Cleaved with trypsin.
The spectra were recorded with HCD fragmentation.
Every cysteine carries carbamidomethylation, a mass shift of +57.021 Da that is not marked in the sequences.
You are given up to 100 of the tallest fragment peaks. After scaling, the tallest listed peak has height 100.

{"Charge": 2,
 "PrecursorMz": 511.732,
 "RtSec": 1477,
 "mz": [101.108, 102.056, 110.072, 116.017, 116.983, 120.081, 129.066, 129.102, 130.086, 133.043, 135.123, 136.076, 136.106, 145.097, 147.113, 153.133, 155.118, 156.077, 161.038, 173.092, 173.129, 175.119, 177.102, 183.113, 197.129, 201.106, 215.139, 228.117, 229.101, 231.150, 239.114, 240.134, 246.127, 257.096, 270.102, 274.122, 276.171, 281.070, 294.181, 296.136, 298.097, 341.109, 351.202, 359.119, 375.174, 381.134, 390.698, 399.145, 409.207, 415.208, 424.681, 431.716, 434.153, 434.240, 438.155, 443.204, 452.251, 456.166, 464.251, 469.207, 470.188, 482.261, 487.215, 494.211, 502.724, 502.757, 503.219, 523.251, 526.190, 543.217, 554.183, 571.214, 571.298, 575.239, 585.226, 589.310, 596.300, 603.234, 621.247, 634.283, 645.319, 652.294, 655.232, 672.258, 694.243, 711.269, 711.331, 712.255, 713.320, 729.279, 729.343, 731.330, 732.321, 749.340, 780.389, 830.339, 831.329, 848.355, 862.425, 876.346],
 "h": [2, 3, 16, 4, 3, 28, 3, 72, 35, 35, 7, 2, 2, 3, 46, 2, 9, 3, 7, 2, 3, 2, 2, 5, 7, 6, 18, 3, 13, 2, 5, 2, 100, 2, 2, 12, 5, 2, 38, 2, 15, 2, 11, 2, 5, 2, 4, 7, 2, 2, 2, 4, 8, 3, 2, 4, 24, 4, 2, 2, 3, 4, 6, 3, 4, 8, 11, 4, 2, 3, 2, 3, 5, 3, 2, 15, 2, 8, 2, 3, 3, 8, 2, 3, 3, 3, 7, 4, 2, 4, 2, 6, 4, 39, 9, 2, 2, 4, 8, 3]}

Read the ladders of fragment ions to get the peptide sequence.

The precursor's neutral mass is 1021.449 Da, given m/z 511.732 and charge 2+.

y ions: C-terminus first, starting mass water plus a proton (19.018):
y1 147.113: +128.095 = K
y2 294.181: +147.068 = F
y3 351.202: +57.021 = G
y4 452.251: +101.049 = T
y5 589.310: +137.059 = H
y6 749.340: +160.030 = C(+57.02)
y7 862.425: +113.085 = L/I
MH+ - last y ion: 160.03 = C(+57.02)

The b ladder begins at 1.007 (a proton) and is read from the N-terminus:
b2 274.122: +273.115 = a gap, perhaps C(+57.02) + L/I, or S + W
b3 434.153: +160.031 = C(+57.02)
b4 571.214: +137.061 = H
b5 672.258: +101.044 = T
b6 729.279: +57.021 = G
b7 876.346: +147.067 = F
The gap from the last b ion to the whole peptide (MH+, less water) is 128.10, which corresponds to K

CLCHTGFK matches; calculated mass 1021.447 Da. The mass differences alone cannot distinguish L from I.

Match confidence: 0.99
Marked peaks: 147.113 (y(1) +K) | 294.181 (y(2) +F) | 351.202 (y(3) +G) | 452.251 (y(4) +T) | 589.310 (y(5) +H) | 749.340 (y(6) +C) | 375.174 (y(6) 2+) | 862.425 (y(7) +L) | 431.716 (y(7) 2+) | 274.122 (b(2) +CL) | 434.153 (b(3) +C) | 571.214 (b(4) +H) | 672.258 (b(5) +T) | 729.279 (b(6) +G) | 876.346 (b(7) +F) | 129.102 (y(1)-H2O) | 130.086 (y(1)-NH3) | 276.171 (y(2)-H2O) | 434.240 (y(4)-H2O) | 571.298 (y(5)-H2O) | 731.330 (y(6)-H2O) | 711.269 (b(6)-H2O) | 133.043 (a(1)) | 246.127 (a(2)) | 543.217 (a(4)) | 848.355 (a(7)) | 502.724 (p-H2O 2+) | 503.219 (p-NH3 2+) | 239.114 (int(HT)) | 270.102 (int(CH-CO)) | 296.136 (int(HTG)) | 298.097 (int(CH)) | 381.134 (int(CHT-H2O)) | 399.145 (int(CHT)) | 443.204 (int(HTGF)) | 456.166 (int(CHTG)) | 101.108 (imm K) | 110.072 (imm H) | 120.081 (imm F)